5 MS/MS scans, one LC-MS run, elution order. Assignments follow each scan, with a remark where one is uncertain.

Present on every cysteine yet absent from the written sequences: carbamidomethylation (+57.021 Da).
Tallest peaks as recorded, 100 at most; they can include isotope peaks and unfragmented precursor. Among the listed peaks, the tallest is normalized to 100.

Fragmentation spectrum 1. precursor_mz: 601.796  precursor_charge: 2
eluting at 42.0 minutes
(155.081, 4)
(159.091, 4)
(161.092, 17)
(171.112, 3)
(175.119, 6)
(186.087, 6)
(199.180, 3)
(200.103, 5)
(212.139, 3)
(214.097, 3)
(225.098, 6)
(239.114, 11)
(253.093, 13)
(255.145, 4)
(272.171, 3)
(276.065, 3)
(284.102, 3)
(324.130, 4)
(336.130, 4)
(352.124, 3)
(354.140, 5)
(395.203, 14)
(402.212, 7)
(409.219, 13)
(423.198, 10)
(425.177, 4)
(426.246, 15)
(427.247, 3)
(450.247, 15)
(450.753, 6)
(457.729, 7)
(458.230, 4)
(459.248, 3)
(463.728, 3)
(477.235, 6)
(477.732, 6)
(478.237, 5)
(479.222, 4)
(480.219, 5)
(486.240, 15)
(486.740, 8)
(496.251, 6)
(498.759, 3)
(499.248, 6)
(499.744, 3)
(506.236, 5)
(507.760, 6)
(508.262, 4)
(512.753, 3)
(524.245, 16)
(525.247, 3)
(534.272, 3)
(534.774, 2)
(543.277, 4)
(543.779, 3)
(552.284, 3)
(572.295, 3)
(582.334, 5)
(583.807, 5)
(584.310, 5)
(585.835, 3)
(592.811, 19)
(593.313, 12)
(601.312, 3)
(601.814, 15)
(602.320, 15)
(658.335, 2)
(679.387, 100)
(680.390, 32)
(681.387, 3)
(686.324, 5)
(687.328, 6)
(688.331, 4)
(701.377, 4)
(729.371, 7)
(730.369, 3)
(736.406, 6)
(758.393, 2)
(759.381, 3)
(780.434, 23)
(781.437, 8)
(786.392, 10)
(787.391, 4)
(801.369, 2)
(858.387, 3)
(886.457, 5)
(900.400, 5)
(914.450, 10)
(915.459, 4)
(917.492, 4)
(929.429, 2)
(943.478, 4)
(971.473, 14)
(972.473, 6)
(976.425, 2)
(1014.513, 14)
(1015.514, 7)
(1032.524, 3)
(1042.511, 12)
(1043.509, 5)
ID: LLRDCAGQGAAA
Reliability: 90%
Fragment matches: [(161.092, "y2"), (199.180, "a2"), (457.729, "b8(2+)"), (458.230, "b8(2+) iso1"), (477.235, "b9-18(2+)"), (486.240, "b9(2+)"), (486.740, "b9(2+) iso1"), (512.753, "b10-18(2+)"), (658.335, "b5"), (701.377, "a6"), (729.371, "b6"), (730.369, "b6 iso1"), (758.393, "a7"), (786.392, "b7"), (787.391, "b7 iso1"), (886.457, "a8"), (914.450, "b8"), (915.459, "b8 iso1"), (943.478, "a9"), (971.473, "b9"), (972.473, "b9 iso1"), (976.425, "y10"), (1014.513, "a10"), (1015.514, "a10 iso1"), (1042.511, "b10"), (1043.509, "b10 iso1")]

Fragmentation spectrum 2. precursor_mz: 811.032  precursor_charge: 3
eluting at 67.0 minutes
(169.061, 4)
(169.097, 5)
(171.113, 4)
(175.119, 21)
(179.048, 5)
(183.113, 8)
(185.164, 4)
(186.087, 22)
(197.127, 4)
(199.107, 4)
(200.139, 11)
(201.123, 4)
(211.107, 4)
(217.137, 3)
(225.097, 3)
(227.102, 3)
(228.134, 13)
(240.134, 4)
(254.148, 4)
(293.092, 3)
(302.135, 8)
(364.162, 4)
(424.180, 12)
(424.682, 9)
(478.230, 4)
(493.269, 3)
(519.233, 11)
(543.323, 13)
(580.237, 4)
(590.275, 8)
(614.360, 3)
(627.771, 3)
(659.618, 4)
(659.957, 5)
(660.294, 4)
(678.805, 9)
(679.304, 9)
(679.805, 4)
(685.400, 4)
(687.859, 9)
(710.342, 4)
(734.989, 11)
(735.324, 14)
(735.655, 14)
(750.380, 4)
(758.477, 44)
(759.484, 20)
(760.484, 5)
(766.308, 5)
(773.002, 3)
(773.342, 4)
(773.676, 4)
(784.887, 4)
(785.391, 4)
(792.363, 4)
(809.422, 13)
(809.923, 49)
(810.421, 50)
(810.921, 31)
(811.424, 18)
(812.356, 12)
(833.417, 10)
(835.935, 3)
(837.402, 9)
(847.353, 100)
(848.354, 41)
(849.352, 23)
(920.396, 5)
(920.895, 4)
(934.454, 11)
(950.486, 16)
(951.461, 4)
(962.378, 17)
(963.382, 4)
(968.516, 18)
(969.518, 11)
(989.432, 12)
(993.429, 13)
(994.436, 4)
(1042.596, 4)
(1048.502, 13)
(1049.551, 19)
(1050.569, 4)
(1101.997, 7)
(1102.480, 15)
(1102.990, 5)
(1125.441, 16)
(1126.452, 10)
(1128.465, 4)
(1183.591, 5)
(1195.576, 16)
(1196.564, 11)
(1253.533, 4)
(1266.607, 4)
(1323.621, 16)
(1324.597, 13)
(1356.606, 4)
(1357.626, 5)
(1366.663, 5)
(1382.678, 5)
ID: INPEHSEGEIAKYDPCAPCSR picked at isotope +1
Reliability: 99%
Fragment matches: [(175.119, "y1"), (200.139, "a2"), (211.107, "b2-17"), (228.134, "b2"), (364.162, "internal PEH"), (424.180, "y7(2+)"), (424.682, "y7(2+) iso1"), (478.230, "internal AKYD"), (519.233, "y4"), (580.237, "internal PEHSE"), (590.275, "y5"), (710.342, "y12-18(2+)"), (734.989, "y19(3+)"), (735.324, "y19(3+) iso1"), (735.655, "y19(3+) iso2"), (773.002, "y20(3+)"), (773.342, "y20(3+) iso1"), (773.676, "y20(3+) iso2"), (792.363, "b14(2+)"), (847.353, "y7"), (848.354, "y7 iso1"), (849.352, "y7 iso2"), (920.396, "y16(2+)"), (920.895, "y16(2+) iso1"), (962.378, "y8"), (963.382, "y8 iso1"), (993.429, "b9"), (994.436, "b9 iso1"), (1101.997, "y19(2+)"), (1125.441, "y9"), (1126.452, "y9 iso1"), (1128.465, "b20(2+)"), (1253.533, "y10"), (1324.597, "y11")]

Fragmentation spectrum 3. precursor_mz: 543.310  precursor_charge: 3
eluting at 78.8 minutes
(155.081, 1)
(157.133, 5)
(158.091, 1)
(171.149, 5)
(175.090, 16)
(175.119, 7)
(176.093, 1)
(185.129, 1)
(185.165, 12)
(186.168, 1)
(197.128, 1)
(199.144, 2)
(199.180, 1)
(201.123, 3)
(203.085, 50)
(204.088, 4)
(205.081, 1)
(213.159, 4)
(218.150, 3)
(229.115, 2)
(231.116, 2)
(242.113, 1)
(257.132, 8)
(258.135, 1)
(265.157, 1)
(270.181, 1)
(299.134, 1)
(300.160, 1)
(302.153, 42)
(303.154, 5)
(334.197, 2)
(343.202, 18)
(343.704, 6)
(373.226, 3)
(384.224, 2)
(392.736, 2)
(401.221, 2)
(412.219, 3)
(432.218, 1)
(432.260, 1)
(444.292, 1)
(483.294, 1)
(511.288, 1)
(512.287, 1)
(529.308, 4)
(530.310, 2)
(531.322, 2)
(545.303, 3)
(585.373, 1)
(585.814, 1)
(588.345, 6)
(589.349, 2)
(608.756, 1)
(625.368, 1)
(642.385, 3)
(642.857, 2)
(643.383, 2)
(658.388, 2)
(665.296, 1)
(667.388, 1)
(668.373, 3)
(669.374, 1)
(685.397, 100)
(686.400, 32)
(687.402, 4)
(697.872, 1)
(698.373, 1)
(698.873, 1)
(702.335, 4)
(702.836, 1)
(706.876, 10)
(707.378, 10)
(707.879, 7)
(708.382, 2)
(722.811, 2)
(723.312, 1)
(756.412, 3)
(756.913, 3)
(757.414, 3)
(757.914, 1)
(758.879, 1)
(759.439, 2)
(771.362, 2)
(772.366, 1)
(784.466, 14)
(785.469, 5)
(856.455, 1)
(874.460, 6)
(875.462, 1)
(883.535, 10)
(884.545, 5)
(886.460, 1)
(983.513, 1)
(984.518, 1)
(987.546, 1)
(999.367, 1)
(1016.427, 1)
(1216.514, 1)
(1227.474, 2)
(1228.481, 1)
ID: LVELQREDLPSVAR picked at isotope +3
Reliability: 70%
Lower-ranked matches: anything else (30%)
Fragment matches: [(158.091, "y1-17"), (175.119, "y1"), (185.165, "a2"), (186.168, "a2 iso1"), (213.159, "b2"), (265.157, "y5(2+)"), (432.260, "y4"), (529.308, "y5"), (530.310, "y5 iso1"), (585.814, "y10(2+)"), (625.368, "y6-17"), (697.872, "y12-18(2+)"), (698.373, "y12-18(2+) iso1"), (698.873, "y12-18(2+) iso2"), (706.876, "y12(2+)"), (707.378, "y12(2+) iso1"), (707.879, "y12(2+) iso2"), (708.382, "y12(2+) iso3"), (756.412, "y13(2+)"), (756.913, "y13(2+) iso1"), (757.414, "y13(2+) iso2"), (757.914, "y13(2+) iso3"), (886.460, "y8"), (983.513, "b8"), (984.518, "b8 iso1")]

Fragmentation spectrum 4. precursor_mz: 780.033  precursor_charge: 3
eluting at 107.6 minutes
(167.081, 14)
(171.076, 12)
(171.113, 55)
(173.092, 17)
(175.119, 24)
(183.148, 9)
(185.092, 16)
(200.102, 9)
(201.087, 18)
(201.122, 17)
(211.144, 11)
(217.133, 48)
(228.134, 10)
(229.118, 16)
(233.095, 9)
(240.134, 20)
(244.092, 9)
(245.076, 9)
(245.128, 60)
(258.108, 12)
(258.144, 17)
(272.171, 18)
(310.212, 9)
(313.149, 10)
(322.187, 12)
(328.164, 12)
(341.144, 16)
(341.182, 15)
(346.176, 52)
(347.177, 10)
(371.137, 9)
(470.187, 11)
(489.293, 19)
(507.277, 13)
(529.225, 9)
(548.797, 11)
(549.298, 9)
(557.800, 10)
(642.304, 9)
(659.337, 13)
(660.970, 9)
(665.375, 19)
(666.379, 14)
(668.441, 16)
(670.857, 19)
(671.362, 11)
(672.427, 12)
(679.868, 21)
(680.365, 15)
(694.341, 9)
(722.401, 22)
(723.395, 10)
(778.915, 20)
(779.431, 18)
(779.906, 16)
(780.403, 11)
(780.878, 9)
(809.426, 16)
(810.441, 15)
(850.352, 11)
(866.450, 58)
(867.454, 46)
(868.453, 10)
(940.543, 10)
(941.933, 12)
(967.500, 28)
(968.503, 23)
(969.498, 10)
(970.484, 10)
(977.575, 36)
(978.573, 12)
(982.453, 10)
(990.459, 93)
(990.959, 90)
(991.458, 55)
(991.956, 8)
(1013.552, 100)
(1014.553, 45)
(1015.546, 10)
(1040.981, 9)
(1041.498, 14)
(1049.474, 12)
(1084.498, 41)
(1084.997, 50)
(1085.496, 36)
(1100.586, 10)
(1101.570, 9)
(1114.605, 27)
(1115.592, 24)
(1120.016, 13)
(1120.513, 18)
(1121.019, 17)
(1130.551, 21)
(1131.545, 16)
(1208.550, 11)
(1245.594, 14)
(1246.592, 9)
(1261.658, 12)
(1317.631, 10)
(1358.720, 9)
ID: VASTPSSEQIADYTGSGPFVFR + a sodium ion in place of a proton (+21.982 Da) (site open)
Reliability: 90%
Fragment matches: [(171.113, "b2"), (175.119, "y1"), (240.134, "b3-18"), (258.144, "b3"), (322.187, "y2"), (341.182, "b4-18"), (665.375, "y5"), (666.379, "y5 iso1"), (722.401, "y6"), (809.426, "y7"), (866.450, "y8"), (867.454, "y8 iso1"), (868.453, "y8 iso2"), (941.933, "y17(2+)"), (967.500, "y9"), (968.503, "y9 iso1"), (990.459, "y18(2+)"), (990.959, "y18(2+) iso1"), (991.458, "y18(2+) iso2"), (991.956, "y18(2+) iso3"), (1040.981, "y19(2+)"), (1084.498, "y20(2+)"), (1084.997, "y20(2+) iso1"), (1085.496, "y20(2+) iso2"), (1120.016, "y21(2+)"), (1120.513, "y21(2+) iso1"), (1121.019, "y21(2+) iso2"), (1130.551, "y10"), (1131.545, "y10 iso1"), (1208.550, "b12"), (1245.594, "y11"), (1246.592, "y11 iso1")]

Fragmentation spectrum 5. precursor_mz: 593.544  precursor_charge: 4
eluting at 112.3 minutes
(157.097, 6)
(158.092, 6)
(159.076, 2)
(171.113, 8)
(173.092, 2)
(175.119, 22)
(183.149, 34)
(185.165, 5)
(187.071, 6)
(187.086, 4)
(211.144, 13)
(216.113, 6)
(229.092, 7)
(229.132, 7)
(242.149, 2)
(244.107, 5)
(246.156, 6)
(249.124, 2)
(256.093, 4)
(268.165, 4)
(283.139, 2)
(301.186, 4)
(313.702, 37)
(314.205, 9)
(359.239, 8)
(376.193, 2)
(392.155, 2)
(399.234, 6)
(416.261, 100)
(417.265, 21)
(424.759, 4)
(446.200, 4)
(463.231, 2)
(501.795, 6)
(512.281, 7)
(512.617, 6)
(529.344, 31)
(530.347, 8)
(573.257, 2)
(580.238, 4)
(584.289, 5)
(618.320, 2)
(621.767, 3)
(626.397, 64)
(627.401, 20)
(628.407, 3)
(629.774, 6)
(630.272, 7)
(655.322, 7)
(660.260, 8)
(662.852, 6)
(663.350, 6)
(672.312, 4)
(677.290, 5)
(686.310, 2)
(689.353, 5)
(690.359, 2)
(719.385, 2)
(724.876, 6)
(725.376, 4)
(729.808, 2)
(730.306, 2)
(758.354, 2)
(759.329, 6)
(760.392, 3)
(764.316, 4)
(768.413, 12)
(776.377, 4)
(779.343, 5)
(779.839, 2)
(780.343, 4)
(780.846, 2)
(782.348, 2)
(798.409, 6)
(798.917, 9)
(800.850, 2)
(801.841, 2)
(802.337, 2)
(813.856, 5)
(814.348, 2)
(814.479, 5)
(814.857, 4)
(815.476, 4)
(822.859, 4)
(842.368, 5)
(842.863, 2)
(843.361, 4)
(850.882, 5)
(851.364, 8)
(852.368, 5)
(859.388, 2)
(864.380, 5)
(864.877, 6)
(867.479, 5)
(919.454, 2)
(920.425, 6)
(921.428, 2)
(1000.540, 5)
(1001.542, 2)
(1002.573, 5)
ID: unidentified

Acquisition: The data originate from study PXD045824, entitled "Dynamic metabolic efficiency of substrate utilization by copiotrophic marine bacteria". The study covers Alteromonas macleodii and Ruegeria pomeroyi DSS-3. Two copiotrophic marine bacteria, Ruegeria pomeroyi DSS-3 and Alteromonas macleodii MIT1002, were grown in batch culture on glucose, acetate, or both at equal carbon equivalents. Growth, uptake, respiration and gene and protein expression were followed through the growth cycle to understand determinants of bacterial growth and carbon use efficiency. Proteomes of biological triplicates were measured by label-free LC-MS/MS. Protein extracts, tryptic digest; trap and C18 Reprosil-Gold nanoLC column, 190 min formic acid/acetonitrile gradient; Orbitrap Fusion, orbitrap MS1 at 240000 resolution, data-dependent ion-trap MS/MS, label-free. Conditions of this sample: strain: DSS-3; material: cells; medium: acetate. Cleavage enzyme: trypsin. The data come from Orbitrap Fusion.